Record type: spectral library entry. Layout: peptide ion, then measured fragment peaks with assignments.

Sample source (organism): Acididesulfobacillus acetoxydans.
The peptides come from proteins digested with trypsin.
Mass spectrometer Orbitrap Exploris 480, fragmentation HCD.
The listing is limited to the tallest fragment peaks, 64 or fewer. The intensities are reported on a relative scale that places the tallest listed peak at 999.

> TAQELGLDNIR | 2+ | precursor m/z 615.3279
101.071 394 immonium Q
120.081 31
129.067 39
129.103 100
136.076 35
145.098 226 a2
169.062 29
173.093 163 b2
175.120 165 y1
185.166 29
186.089 38
199.182 132
200.104 67 internal-AQ
227.177 37
230.115 31 internal-QE-CO
240.100 43 internal-QE-H2O
241.084 32
246.157 91
258.110 155 internal-QE
288.205 30 y2
297.121 109
301.153 108 b3
315.132 73
329.148 41 internal-AQE
354.168 32
359.240 34
371.194 44 internal-QEL
402.250 114 y3
411.193 54
430.196 132 b4
457.800 41
487.338 43
502.272 36
512.820 33
517.275 195 y4
520.282 348 y9-H2O²⁺
550.341 49
597.347 84
600.425 44
605.856 188
606.348 133
606.841 37
630.359 136 y5
661.365 47
670.381 40
671.463 92
672.467 122
687.382 999 y6
703.362 34
790.412 95
800.471 632 y7
801.492 294
802.513 56
876.432 42
911.504 63 y8-H2O
912.492 31 y8-NH3
913.583 55
914.591 140
929.511 479 y8
983.518 75
1003.521 286
1040.542 120 y9-NH3
1057.568 179 y9
1116.611 42
Estimated probability: 90%

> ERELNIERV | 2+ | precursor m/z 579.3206
102.056 27 a1
104.054 13
110.072 84
112.088 11 immonium R-NH3
129.067 14
129.103 58
130.088 15
147.114 29
173.094 11
175.120 32
204.135 36
215.141 16
240.099 20
251.117 34
257.163 27 y2-NH3
258.110 15
266.163 17
269.126 49 b2-NH3
274.189 50 y2
284.173 43
286.153 22 b2
380.158 21
402.245 13
403.233 24 y3
415.196 13 b3
465.266 42
506.283 12 y8-NH3²⁺
506.770 44
512.264 14 b8-NH3²⁺
514.798 161 y8²⁺
515.773 53
516.315 21 y4
520.780 160 b8²⁺
528.281 14 b4
529.786 999
549.798 14
561.804 15
562.293 12
569.848 47
570.317 304 parent-H2O²⁺
571.306 51
572.352 12
616.409 14
630.363 48 y5
642.323 40 b5
649.297 25
700.415 24
743.450 36 y6
755.404 62 b6
762.382 55
773.415 20
801.461 46
833.376 11
847.471 30
856.455 12 a7
872.493 61 y7
873.485 22
875.465 157
884.452 89 b7
900.533 20
901.503 12
1012.532 35
1023.522 11 b8-NH3
1030.536 14
Estimated probability: 99%

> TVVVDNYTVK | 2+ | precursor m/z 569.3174
101.071 86
104.054 41
110.072 145
120.081 120
124.040 98
128.108 31
129.103 178 y1-H2O
130.087 34 y1-NH3
136.076 97 immonium Y
147.114 90 y1
171.150 116 internal-VV-CO
173.129 999 a2
175.120 76
183.114 77 b2-H2O
188.039 39
199.146 54 internal-VV
200.141 29
201.124 515 b2
205.065 87
217.138 49
235.121 49
272.175 33
300.193 83 b3
304.165 42 y5-NH3²⁺
347.180 36
347.232 64 y3
362.730 53
476.179 36
514.314 30
521.286 34
541.287 126
562.954 30
575.249 62
581.319 49
591.286 30
603.809 54
624.341 90 y5
645.334 44
645.833 72
674.323 38
692.333 53
693.343 102
693.861 39
694.360 90
709.373 66
721.358 50 y6-H2O
724.453 55
725.455 69
730.369 42
739.366 293 y6
770.317 35
792.403 29
793.415 40
806.417 35
820.420 30 y7-H2O
833.422 45
837.441 42
838.437 447 y7
863.432 34
877.431 61
892.481 57
920.491 41 y8-NH3
937.503 680 y8
1153.620 41
Estimated probability: 99%